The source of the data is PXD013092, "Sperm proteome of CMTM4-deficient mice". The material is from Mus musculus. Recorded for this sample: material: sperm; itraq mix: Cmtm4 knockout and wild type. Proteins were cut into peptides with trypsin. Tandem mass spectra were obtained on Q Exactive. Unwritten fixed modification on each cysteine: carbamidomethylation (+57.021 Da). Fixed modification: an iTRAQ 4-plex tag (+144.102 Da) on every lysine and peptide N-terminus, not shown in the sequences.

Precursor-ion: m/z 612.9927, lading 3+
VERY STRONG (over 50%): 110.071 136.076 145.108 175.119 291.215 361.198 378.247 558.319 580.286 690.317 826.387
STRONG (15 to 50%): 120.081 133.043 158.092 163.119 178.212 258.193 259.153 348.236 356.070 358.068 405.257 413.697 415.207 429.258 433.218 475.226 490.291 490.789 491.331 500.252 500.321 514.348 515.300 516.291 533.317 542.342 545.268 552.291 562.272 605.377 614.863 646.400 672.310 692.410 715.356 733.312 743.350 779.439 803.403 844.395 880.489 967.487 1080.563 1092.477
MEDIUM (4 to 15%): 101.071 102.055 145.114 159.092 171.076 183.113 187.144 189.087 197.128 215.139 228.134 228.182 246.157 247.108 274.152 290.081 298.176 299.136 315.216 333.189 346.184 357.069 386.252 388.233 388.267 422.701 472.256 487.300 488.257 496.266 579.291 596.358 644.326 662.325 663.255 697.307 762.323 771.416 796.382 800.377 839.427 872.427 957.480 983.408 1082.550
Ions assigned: y_1 = 291.215; y_2 = 378.247; y_3 = 491.331; y_4 = 605.377; y_5 = 692.410; y_6 = 779.439; y_7 = 880.489; b_2 = 259.153; b_3 = 346.184; b_4 = 433.218; b_5 = 580.286; b_6 = 743.350; b_7 = 844.395; b_8 = 957.480; b_4-H2O = 415.207; b_5-H2O = 562.272; b_7-H2O = 826.387; a_5 = 552.291; a_6 = 715.356; imm(F) = 120.081; imm(Y) = 136.076; cleaved tag = 145.108
Candidates, best first:
1. GGSSFYTLTSSNISK - almost certain, 99%
Formula: C75[13C]6H129N19[15N]2O27 | Calculated monoisotopic mass: 1835.9509 Da | Mass error: +2.9 ppm | Bond coverage: 13 of 14 | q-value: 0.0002